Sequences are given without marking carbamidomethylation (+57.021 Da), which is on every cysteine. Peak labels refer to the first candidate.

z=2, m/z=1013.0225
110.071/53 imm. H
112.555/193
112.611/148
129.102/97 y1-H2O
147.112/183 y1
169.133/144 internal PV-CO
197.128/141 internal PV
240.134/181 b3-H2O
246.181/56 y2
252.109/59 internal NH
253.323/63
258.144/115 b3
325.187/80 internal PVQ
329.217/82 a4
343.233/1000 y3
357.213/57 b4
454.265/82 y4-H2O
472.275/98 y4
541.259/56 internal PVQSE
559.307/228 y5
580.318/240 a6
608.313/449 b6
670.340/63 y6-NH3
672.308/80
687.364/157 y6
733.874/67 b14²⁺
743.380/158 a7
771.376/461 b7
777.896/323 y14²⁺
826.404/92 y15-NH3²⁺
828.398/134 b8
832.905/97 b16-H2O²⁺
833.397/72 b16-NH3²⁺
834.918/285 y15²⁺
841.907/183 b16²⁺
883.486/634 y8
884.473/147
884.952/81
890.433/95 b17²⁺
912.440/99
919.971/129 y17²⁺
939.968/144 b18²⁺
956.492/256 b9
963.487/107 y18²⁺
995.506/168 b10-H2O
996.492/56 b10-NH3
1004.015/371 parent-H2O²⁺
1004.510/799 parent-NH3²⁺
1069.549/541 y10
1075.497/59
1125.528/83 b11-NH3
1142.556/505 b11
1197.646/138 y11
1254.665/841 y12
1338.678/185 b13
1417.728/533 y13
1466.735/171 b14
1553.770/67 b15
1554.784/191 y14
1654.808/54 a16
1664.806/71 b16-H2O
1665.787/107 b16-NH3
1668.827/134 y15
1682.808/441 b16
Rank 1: VSAVNHYGKGEPVQSEPVK
Confidence: 99%
PTMs: none | Formula: C89H141N25O29 | Calculated monoisotopic mass: 2024.0327 Da | Precursor mass error: -1.1 ppm | Explained intensity: 93% | Bond coverage: 16 of 18 | Protein: Titin (TTN, Q8WZ42) | Position in protein: 21473-21491 | Residues whose order the peaks leave open: G10-E11, P12-V13

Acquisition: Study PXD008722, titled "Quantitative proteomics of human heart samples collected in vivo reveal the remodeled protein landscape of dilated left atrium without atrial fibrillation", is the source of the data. Sample from Homo sapiens. Digestion protease: trypsin. Acquisition: HCD on Q Exactive.